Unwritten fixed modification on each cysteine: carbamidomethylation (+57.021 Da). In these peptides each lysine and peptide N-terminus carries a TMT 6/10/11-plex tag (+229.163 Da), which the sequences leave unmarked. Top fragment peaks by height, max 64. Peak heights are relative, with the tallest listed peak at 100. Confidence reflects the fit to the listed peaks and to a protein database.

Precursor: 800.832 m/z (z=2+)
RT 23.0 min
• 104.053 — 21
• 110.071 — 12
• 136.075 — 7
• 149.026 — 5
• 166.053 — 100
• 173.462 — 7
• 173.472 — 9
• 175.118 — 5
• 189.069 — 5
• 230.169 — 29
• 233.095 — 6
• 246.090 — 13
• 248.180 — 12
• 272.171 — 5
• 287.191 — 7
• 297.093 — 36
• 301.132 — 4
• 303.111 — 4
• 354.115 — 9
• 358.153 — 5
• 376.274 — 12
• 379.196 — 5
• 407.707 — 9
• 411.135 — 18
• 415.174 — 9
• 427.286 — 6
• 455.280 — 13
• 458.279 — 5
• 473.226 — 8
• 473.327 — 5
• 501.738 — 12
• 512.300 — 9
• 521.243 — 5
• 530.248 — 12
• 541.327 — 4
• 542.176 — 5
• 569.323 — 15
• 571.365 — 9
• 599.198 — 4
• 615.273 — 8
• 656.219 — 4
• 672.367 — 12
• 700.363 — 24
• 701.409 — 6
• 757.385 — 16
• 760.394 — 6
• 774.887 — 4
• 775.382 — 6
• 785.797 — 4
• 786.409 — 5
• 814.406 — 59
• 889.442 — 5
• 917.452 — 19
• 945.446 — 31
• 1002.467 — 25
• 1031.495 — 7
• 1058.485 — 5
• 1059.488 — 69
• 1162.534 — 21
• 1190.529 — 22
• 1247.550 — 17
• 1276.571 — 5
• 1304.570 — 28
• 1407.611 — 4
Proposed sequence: GPAGGMGGMGGMGGMM[+15.9949], near certain
Mods: oxidation on M16 | Molecular formula: C59[13C]4H106N17[15N]O20S5 | Calculated monoisotopic mass: 1599.6539 Da | Bond coverage: 14 of 15 | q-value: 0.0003 | Species: Chaetomium thermophilum | Measured neutral mass: 1599.649 Da | Order not fixed by the main ion series: P2-A3
Fragment assignments: y1+ (166.053) | y2+ (297.093) | y3+ (354.115) | y4+ (411.135) | y5+ (542.176) | y6+ (599.198) | y7+ (656.219) | b1+ (287.191) | b3+ (455.280) | b4+ (512.300) | b5+ (569.323) | b6+ (700.363) | b7+ (757.385) | b8+ (814.406) | b9+ (945.446) | b10+ (1002.467) | b11+ (1059.488) | b12+ (1190.529) | b13+ (1247.550) | b14+ (1304.570) | y2-CH4SO+ (233.095) | a3+ (427.286) | a5+ (541.327) | a6+ (672.367) | a8+ (786.409) | a9+ (917.452) | a11+ (1031.495) | a12+ (1162.534) | a14+ (1276.571) | int. GM (189.069) | int. GGM (246.090) | int. GGMG (303.111) | M immonium (104.053) | whole tag (230.169)

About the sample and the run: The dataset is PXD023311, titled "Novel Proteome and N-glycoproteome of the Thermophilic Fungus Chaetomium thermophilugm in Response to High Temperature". The analysed material came from Thermochaetoides thermophila. Experimental condition: strain: CGMCC 3.17990; material: mycelium; medium: CCM medium; time: 3 days growth; temperature: 30, 50 and 55 °C mixed in one TMT set; fraction: 12. Digested with trypsin. The fragmentation method was HCD, and the measurements were made on Q Exactive Plus.